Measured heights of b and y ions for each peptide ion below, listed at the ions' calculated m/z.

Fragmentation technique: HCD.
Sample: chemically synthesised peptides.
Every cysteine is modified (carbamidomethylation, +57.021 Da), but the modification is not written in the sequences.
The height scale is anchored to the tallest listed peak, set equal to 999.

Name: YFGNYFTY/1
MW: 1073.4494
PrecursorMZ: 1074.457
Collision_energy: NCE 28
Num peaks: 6
182.081 96 y1
311.139 670 b2
482.203 999 b4
645.267 893 b5
792.335 404 b6
893.383 425 b7

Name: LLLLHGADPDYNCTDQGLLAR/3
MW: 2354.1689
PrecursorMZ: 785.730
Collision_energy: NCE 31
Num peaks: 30
175.119 270 y1
227.175 290 b2
246.156 360 y2
340.259 170 b3
359.240 450 y3
453.344 20 b4
472.324 150 y4
517.258 70 y9²⁺
523.287 70 b10²⁺
529.346 799 y5
574.280 20 y10²⁺
590.402 190 b5
604.819 50 b11²⁺
647.424 70 b6
657.404 739 y6
661.841 50 b12²⁺
718.461 160 b7
741.856 70 b13²⁺
761.851 60 y13²⁺
772.431 899 y7
833.488 929 b8
873.479 999 y8
942.433 50 b17²⁺
1033.510 619 y9
1045.568 829 b10
1147.552 350 y10
1208.631 240 b11
1310.616 60 y11
1322.674 200 b12
1425.643 20 y12

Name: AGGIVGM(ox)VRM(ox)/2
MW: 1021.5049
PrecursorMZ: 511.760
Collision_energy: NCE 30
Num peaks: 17
129.066 40 b2
166.053 30 y1
186.087 170 b3
299.171 390 b4
322.154 80 y2
362.678 150 y6²⁺
398.240 70 b5
419.220 30 y7²⁺
421.223 80 y3
429.237 20 b9²⁺
568.258 80 y4
625.280 959 y5
724.348 999 y6
837.432 20 y7
857.466 20 b9
894.454 20 y8
951.475 20 y9

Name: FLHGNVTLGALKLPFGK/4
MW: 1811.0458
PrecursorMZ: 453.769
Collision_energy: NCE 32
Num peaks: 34
147.113 120 y1
176.105 10 y3²⁺
204.134 360 y2
224.631 90 y4²⁺
261.160 30 b2
281.173 20 y5²⁺
285.145 30 b5²⁺
334.679 20 b6²⁺
345.221 90 y6²⁺
351.203 180 y3
385.203 80 b7²⁺
398.219 170 b3
401.763 150 y7²⁺
437.281 150 y8²⁺
448.255 999 y4
455.240 70 b4
465.792 939 y9²⁺
517.972 50 y15³⁺
522.334 430 y10²⁺
555.666 20 y16³⁺
561.340 480 y5
569.283 430 b5
572.858 130 y11²⁺
668.352 370 b6
689.434 320 y6
707.924 20 y14²⁺
769.399 80 b7
802.519 140 y7
873.556 40 y8
930.577 190 y9
939.505 10 b9
1010.542 20 b10
1043.661 10 y10
1123.626 10 b11

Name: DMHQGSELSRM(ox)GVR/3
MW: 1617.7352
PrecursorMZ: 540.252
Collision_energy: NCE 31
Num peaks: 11
175.119 93 y1
247.075 23 b2
331.209 23 y3
384.134 395 b3
417.734 93 y7²⁺
512.192 116 b4
525.772 46 y9²⁺
554.282 767 y10²⁺
618.312 999 y11²⁺
686.841 395 y12²⁺
785.288 46 b7

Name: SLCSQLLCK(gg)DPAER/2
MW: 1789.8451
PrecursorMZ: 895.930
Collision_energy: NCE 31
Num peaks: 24
175.119 200 y1
201.123 70 b2
304.162 40 y2
361.154 130 b3
375.199 30 y3
472.251 999 y4
551.769 20 y8²⁺
576.245 60 b5
587.278 180 y5
608.311 20 y9²⁺
689.329 160 b6
715.856 50 y11²⁺
744.353 20 b12²⁺
795.872 90 y12²⁺
802.413 40 b7
829.416 260 y6
989.447 669 y7
1102.531 589 y8
1204.581 20 b9
1215.615 330 y9
1319.608 50 b10
1343.674 90 y10
1430.706 150 y11
1590.736 50 y12

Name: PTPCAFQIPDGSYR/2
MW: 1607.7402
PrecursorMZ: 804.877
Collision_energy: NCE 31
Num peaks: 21
175.119 40 y1
199.108 100 b2
338.182 20 y2
456.191 20 b4
482.236 350 y4
527.228 30 b5
597.263 30 y5
657.301 20 y11²⁺
674.297 30 b6
694.315 999 y6
705.827 759 y12²⁺
756.351 80 y13²⁺
802.355 40 b7
807.400 290 y7
915.439 20 b8
935.458 270 y8
1082.526 310 y9
1153.564 310 y10
1313.594 110 y11
1410.647 210 y12
1511.695 20 y13

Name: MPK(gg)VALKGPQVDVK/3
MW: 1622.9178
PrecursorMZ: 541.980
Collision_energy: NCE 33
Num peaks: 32
147.113 370 y1
229.101 40 b2
246.181 999 y2
343.198 90 y6²⁺
361.208 90 y3
371.708 70 y7²⁺
435.756 60 y8²⁺
460.277 90 y4
470.276 20 b8²⁺
471.238 260 b3
492.298 20 y9²⁺
518.802 30 b9²⁺
527.816 80 y10²⁺
570.307 120 b4
577.351 80 y11²⁺
582.832 40 b10²⁺
588.335 80 y5
632.366 40 b11²⁺
641.344 150 b5
685.388 160 y6
689.879 400 b12²⁺
698.420 160 y12²⁺
739.413 50 b13²⁺
742.409 549 y7
746.946 839 y13²⁺
754.428 240 b6
870.504 150 y8
882.523 40 b7
939.544 40 b8
983.588 40 y9
1054.625 90 y10
1153.694 60 y11

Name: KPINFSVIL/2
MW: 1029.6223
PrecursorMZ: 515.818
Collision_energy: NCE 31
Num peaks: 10
132.102 290 y1
226.155 10 b2
245.186 180 y2
339.239 40 b3
344.195 20 b6²⁺
453.282 20 b4
600.350 70 b5
687.382 170 b6
786.451 999 b7
899.535 230 b8